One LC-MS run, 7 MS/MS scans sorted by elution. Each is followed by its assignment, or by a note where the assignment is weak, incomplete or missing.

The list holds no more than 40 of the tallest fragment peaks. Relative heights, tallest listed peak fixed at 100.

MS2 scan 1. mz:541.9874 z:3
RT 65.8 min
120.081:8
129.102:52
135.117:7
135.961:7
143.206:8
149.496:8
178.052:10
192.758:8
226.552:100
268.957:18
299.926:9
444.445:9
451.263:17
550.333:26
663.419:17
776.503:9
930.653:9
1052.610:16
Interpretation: VKTDKFEILVYIR
Confidence: probable, 90%
Runners-up: none in contention
Matched peaks: y3 (451.263); y4 (550.333); y5 (663.419); y6 (776.503); y8 (1052.610); imm F (120.081)

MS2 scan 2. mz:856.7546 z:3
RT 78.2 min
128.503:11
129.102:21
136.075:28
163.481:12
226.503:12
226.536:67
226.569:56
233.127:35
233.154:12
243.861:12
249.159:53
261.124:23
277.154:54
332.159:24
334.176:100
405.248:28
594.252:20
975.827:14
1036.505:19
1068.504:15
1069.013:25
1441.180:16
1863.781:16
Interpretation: IYGVPYAFDGPALM(ox)YNKDYVQK
Confidence: possible, 60%
Runners-up: none in contention
Matched peaks: y18^2 (1068.504); b2 (277.154); b3 (334.176); y1-H2O (129.102); y18-CH4SO^2 (1036.505); a2 (249.159); internal PYA (332.159); internal PYAFD (594.252); imm Y (136.075); y18^2 iso1 (1069.013)

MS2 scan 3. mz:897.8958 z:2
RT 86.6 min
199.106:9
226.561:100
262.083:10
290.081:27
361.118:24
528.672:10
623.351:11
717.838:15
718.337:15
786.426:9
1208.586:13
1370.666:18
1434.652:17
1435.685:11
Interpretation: C(cam)EAPEGFM(ox)AYYTALR
Confidence: probable, 90%
Runners-up: none in contention
Matched peaks: y5 (623.351); y6 (786.426); y10 (1208.586); y12 (1434.652); y12^2 (717.838); b2 (290.081); b3 (361.118); y12-CH4SO (1370.666); a2 (262.083); y12^2 iso1 (718.337)

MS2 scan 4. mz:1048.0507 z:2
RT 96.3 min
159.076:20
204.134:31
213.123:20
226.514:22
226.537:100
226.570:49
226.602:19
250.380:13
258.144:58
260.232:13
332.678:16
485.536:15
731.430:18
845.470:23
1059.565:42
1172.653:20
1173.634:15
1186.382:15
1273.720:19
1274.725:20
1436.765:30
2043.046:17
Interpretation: SAVLSNSYTIDVNSLLDVGK
Confidence: probable, 90%
Runners-up: none in contention
Matched peaks: y2 (204.134); y7 (731.430); y8 (845.470); y10 (1059.565); y11 (1172.653); y13 (1436.765); b2 (159.076); b3 (258.144)

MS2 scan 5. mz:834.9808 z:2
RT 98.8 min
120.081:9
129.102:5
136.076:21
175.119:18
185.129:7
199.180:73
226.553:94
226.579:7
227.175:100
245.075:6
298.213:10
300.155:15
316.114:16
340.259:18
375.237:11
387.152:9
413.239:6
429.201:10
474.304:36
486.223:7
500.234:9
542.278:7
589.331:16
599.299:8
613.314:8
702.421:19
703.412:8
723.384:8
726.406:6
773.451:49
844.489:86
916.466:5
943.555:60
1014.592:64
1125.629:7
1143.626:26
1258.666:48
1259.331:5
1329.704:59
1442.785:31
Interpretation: LIIADEAVAALDVSIR
Confidence: confident, 99%
Runners-up: none in contention
Matched peaks: y1 (175.119); y3 (375.237); y4 (474.304); y5 (589.331); y6 (702.421); y7 (773.451); y8 (844.489); y9 (943.555); y10 (1014.592); y11 (1143.626); y12 (1258.666); y13 (1329.704); y14 (1442.785); b2 (227.175); b3 (340.259); b7 (726.406); y11-H2O (1125.629); a2 (199.180); internal IA (185.129); internal DE (245.075); internal IIA (298.213); internal IAD (300.155); internal ADE (316.114); internal ADEA (387.152); internal IIAD (413.239); internal IADE (429.201)

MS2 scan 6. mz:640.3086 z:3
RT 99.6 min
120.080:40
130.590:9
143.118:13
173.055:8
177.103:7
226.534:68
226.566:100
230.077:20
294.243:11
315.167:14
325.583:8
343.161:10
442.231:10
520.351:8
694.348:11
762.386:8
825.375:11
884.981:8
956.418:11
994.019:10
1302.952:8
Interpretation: DGGIVFAVGFMMTDALM(ox)K
Confidence: likely, 75%
Runners-up: DGGIVFAVGFMM(ox)TDALMK (unlikely, 10%)
Matched peaks under the best match: y6 (694.348); y7 (825.375); y8 (956.418); b2 (173.055); b3 (230.077); b4 (343.161); b5 (442.231); a4 (315.167); imm F (120.080)

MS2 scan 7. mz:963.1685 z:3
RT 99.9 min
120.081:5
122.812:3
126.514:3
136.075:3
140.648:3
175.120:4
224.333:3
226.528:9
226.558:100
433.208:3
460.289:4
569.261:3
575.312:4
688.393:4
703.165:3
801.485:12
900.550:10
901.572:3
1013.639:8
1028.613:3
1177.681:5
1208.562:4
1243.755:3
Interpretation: KYNEEPSAFAALGFDAYLVILDAITR
Confidence: probable, 90%
Runners-up: none in contention
Matched peaks: y1 (175.120); y4 (460.289); y5 (575.312); y6 (688.393); y7 (801.485); y8 (900.550); y9 (1013.639); b10^2 (569.261); b11 (1208.562); internal LGFD (433.208); imm F (120.081); imm Y (136.075)

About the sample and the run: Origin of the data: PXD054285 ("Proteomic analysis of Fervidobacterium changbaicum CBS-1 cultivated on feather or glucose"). The material is from Fervidobacterium changbaicum. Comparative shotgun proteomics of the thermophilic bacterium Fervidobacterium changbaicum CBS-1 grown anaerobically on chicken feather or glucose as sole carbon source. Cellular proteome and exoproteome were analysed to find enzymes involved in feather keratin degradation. The sample: strain: CBS-1; genome: CP026721. Peptides were produced with trypsin as the protease. Instrument of acquisition: Orbitrap Exploris 480.